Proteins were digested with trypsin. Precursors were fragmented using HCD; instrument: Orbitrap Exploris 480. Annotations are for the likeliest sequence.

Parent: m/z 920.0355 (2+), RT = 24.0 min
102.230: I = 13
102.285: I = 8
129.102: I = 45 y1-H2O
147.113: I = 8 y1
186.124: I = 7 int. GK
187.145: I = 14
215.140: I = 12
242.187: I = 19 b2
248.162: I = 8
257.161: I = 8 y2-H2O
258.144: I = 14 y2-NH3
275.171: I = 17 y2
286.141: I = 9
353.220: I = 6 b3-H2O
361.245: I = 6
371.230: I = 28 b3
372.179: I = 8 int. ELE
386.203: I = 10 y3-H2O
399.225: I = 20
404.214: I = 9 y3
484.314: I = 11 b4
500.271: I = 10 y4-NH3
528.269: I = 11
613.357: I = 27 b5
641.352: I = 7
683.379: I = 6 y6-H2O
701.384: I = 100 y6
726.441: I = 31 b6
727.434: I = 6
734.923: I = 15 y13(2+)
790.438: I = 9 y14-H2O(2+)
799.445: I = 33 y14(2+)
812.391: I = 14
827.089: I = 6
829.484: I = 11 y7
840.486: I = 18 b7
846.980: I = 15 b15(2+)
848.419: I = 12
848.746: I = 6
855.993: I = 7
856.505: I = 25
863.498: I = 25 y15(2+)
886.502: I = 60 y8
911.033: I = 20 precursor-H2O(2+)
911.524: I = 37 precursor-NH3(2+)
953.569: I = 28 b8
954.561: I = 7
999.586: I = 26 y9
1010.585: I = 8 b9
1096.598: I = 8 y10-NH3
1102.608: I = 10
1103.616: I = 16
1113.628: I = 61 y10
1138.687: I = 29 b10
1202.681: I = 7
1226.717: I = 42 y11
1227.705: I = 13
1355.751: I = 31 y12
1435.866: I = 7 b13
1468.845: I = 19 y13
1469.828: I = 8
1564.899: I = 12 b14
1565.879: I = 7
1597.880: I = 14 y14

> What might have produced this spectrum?
* IKELEINLGKPSLEQK 0.99

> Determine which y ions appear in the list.
y1, y2, y3, y6, y7, y8, y9, y10, y11, y12, y13, y14 and y15.

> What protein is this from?
Valine--tRNA ligase (valS, Q6LZP0, Methanococcus maripaludis), residues 787 to 802.